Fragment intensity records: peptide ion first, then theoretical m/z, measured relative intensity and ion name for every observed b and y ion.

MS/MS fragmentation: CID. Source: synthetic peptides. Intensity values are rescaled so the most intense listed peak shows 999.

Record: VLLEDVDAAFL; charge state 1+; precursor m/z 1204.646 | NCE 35
421.245 5 y4+
455.286 7 b4+
536.271 3 y5+
570.313 51 b5+
635.340 11 y6+
669.382 58 b6+
750.367 11 y7+
784.409 75 b7+
855.446 129 b8+
879.409 11 y8+
926.483 727 b9+
992.494 23 y9+
1073.551 999 b10+
1105.578 6 y10+

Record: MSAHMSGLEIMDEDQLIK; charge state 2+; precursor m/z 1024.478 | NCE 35
373.281 39 y3+
427.176 210 b4+
472.702 21 b9++
501.340 238 y4+
529.244 11 b10++
558.216 309 b5+
594.764 11 b11++
616.366 158 y5+
617.305 38 y10++
645.248 199 b6+
652.278 40 b12++
673.847 13 y11++
702.270 105 b7+
702.358 105 y12++
716.799 49 b13++
745.409 388 y6+
745.874 388 y13++
774.312 79 b14++
811.394 46 y14++
815.354 393 b8+
838.342 81 b15++
860.436 310 y7+
879.924 568 y15++
894.884 229 b16++
915.442 234 y16++
944.396 603 b9+
951.426 209 b17++
991.477 594 y8+
1057.480 496 b10+
1104.561 476 y9+
1188.521 274 b11+
1233.603 518 y10+
1303.548 404 b12+
1346.687 114 y11+
1403.709 525 y12+
1432.591 117 b13+
1490.741 999 y13+
1547.617 263 b14+
1621.781 431 y14+
1675.676 53 b15+
1788.760 120 b16+
1829.877 2 y16+
1901.844 109 b17+

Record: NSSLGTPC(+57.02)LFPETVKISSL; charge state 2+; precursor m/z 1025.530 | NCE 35
289.114 1 b3+
306.166 4 y3+
402.198 11 b4+
419.250 14 y4+
459.220 17 b5+
487.282 2 y9++
547.345 184 y5+
560.267 65 b6+
617.358 8 y11++
646.413 58 y6+
657.320 11 b7+
697.373 21 y12++
745.900 156 y13++
747.461 118 y7+
796.424 64 y14++
816.409 39 b15++
817.351 25 b8+
824.934 90 y15++
872.951 134 b16++
876.504 71 y8+
881.476 93 y16++
916.467 150 b17++
924.992 131 y17++
930.435 79 b9+
959.983 131 b18++
968.508 104 y18++
973.556 999 y9+
1077.503 168 b10+
1120.625 249 y10+
1174.556 8 b11+
1233.709 67 y11+
1303.599 59 b12+
1393.740 34 y12+
1404.646 24 b13+
1490.792 819 y13+
1503.715 121 b14+
1591.840 99 y14+
1631.810 69 b15+
1648.861 204 y15+
1744.894 15 b16+
1761.946 27 y16+

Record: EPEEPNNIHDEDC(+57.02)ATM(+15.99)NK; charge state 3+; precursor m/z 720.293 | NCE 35
227.103 1 b2+
261.156 3 y2+
290.642 1 y5++
356.145 2 b3+
370.657 3 y6++
408.191 6 y3+
428.170 4 y7++
485.188 1 b4+
509.239 16 y4+
530.738 2 b9++
550.205 2 y9++
580.276 15 y5+
582.241 2 b5+
588.252 2 b10++
618.735 67 y10++
652.773 1 b11++
675.277 38 y11++
696.284 3 b6+
710.287 4 b12++
732.298 13 y12++
740.307 14 y6+
789.320 20 y13++
790.302 9 b13++
825.820 1 b14++
837.846 999 y14++
855.333 7 y7+
876.344 1 b15++
902.367 43 y15++
923.411 2 b8+
949.862 14 b16++
966.889 29 y16++
984.376 3 y8+
1006.883 2 b17++
1015.415 1 y17++
1060.469 1 b9+
1099.403 5 y9+
1175.496 1 b10+
1236.462 3 y10+
1304.539 1 b11+
1349.546 1 y11+

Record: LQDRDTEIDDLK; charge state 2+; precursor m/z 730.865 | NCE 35
242.150 37 b2+
260.197 230 y2+
357.177 15 b3+
365.180 4 b6++
366.692 1 y6++
375.224 122 y3+
417.216 8 y7++
429.701 21 b7++
486.243 20 b8++
490.251 62 y4+
513.278 20 b4+
543.757 21 b9++
552.780 110 y9++
601.270 122 b10++
603.335 106 y5+
610.294 28 y10++
628.305 127 b5+
657.812 17 b11++
674.323 17 y11++
833.425 103 y7+
858.395 216 b7+
948.452 15 y8+
971.479 130 b8+
1086.506 343 b9+
1104.553 23 y9+
1201.533 999 b10+
1219.580 13 y10+
1314.617 289 b11+
1347.639 1 y11+

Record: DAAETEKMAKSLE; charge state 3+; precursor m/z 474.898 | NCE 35
148.060 47 y1+
187.071 85 b2+
258.108 16 b3+
261.145 6 y2+
274.158 3 y5++
339.678 7 y6++
348.177 3 y3+
373.172 6 b7++
387.151 10 b4+
403.726 11 y7++
468.247 2 y8++
476.271 1 y4+
488.199 3 b5+
518.771 43 y9++
538.258 2 b10++
547.309 37 y5+
581.774 9 b11++
583.292 101 y10++
617.241 6 b6+
618.811 999 y11++
638.316 46 b12++
654.329 20 y12++
678.349 16 y6+
745.336 7 b7+
806.444 1 y7+
876.377 1 b8+
935.487 1 y8+
947.414 2 b9+

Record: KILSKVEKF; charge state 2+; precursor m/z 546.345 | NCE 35
166.086 20 y1+
242.186 60 b2+
294.181 82 y2+
325.697 1 y5++
335.237 2 b6++
355.270 38 b3+
369.213 4 y6++
423.224 34 y3+
425.755 33 y7++
442.302 23 b4+
463.805 999 b8++
482.297 164 y8++
522.292 56 y4+
570.397 45 b5+
650.387 37 y5+
669.466 43 b6+
737.419 155 y6+
798.508 240 b7+
850.503 433 y7+
926.603 21 b8+
963.587 281 y8+